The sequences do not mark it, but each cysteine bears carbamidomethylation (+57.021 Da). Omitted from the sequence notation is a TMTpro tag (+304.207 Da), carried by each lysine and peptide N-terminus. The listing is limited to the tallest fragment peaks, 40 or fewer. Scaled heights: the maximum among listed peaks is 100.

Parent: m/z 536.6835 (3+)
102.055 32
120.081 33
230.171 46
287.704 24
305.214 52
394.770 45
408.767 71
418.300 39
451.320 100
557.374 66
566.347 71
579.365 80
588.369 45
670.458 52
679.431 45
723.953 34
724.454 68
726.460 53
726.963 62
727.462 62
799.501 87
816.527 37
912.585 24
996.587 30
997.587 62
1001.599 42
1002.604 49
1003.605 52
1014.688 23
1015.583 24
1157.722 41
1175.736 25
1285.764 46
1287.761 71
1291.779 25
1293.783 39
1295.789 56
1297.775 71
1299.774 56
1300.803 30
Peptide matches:
- LRLEIIDK (confidence 99%)
Modifications: only the fixed ones
Explained intensity: 42%
Backbone bonds with an ion: 6 of 7
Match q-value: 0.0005
Species: Homo sapiens
Measured neutral mass: 1607.029 Da
Residues the ladder does not order: L3-E4
Fragment ions: 451.320 is y1 | 566.347 is y2 | 679.431 is y3 | 418.300 is b1 | 287.704 is b2^2 | 816.527 is b4 | 408.767 is b4^2 | 1157.722 is b7 | 579.365 is b7^2 | 557.374 is b2-17 | 670.458 is b3-17 | 799.501 is b4-17 | 912.585 is b5-17 | 102.055 is Imm-E | 305.214 is whole tag

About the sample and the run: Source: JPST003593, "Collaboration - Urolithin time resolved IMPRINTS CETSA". The biological source of the sample is Homo sapiens. HEK293 cells treated, heat-challenged (IMPRINTS-CETSA), soluble proteins digested, TMT16-labelled, pooled and fractionated offline; fractions analysed by LC-MS/MS on a Q Exactive. Sample conditions: strain: HEK293; material: cells; fraction: 18. The protease here was trypsin. For these measurements the instrument was Q Exactive and fragmentation was done by HCD.